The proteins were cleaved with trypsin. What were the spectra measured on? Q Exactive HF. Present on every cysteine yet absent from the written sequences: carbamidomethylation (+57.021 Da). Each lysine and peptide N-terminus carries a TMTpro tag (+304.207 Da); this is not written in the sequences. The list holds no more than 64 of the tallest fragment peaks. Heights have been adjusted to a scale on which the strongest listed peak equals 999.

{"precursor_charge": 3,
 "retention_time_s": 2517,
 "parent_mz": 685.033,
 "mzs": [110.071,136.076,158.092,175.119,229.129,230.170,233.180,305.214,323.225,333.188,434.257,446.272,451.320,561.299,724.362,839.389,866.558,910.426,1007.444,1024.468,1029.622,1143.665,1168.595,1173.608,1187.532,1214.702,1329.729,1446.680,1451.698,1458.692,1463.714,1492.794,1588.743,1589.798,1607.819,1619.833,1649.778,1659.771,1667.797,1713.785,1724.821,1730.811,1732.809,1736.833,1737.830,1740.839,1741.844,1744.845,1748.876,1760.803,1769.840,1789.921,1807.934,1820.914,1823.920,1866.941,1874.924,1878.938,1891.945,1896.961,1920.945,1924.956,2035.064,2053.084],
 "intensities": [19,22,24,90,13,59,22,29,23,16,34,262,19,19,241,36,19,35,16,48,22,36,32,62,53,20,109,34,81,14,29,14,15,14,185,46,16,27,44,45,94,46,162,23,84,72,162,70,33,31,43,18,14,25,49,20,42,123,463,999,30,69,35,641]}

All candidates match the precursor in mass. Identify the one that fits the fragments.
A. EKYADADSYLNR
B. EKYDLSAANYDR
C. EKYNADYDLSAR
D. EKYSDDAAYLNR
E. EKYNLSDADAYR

Answer: C
b and y ions matched in the spectrum: 8 for A, 8 for B, 19 for C, 8 for D and 10 for E.

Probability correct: 99%
Peaks accounted for: 136.076 imm Y, 158.092 y1-NH3, 175.119 y1, 229.129 y2-NH3, 305.214 cleaved tag, 333.188 y3, 434.257 b1, 446.272 y4, 561.299 y5, 724.362 y6, 839.389 y7, 866.558 b2, 910.426 y8, 1007.444 y9-NH3, 1024.468 y9, 1029.622 b3, 1143.665 b4, 1187.532 y10, 1214.702 b5, 1329.729 b6, 1492.794 b7, 1589.798 b8-H2O, 1607.819 b8, 1619.833 y11, 1789.921 b10-H2O, 1807.934 b10, 2053.084 p